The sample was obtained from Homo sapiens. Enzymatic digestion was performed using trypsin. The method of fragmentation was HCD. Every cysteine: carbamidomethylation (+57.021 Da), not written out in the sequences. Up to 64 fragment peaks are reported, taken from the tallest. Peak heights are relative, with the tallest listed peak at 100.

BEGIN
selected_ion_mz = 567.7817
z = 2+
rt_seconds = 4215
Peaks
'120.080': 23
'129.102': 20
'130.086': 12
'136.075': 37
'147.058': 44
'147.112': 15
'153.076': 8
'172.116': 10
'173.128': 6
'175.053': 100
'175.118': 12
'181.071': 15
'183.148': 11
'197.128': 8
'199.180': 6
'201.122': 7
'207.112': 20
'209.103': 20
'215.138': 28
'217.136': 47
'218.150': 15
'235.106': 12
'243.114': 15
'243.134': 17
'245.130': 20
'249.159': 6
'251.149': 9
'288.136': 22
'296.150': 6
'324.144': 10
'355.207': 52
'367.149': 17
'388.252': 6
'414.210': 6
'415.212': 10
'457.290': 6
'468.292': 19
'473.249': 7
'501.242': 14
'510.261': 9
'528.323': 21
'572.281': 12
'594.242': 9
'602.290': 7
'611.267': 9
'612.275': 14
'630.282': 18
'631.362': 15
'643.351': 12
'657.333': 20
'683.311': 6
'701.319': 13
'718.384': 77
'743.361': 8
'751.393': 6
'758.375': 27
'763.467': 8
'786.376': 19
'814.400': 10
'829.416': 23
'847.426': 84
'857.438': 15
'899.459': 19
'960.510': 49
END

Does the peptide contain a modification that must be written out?
Yes, the peptide is modified: carbamylation on the N-terminus.

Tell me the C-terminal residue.
Lysine (K).

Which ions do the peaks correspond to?
147.112 y1 +K | 218.150 y2 +A | 355.207 y3 +H | 468.292 y4 +L | 718.384 y6 +SY | 847.426 y7 +E | 960.510 y8 +L | 175.053 b1 +[Carbamyl]-M | 288.136 b2 +L | 129.102 y1-18 | 130.086 y1-17 | 201.122 y2-17 | 829.416 y7-18 | 415.212 y7-18^2 | 147.058 a1 | 209.103 int HA | 215.138 int LE-28 | 243.134 int LE | 251.149 int LH | 414.210 int YLH | 501.242 int SYLH | 136.075 Imm-Y

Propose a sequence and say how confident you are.
[Carbamyl]-MLESYLHAK
Est. probability: 99%

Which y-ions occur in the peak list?
y1, y2, y3, y4, y6, y7 and y8.

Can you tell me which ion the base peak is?
m/z 175.053 represents b1, namely the first residue (M), charge 1+.

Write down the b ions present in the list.
b1 and b2.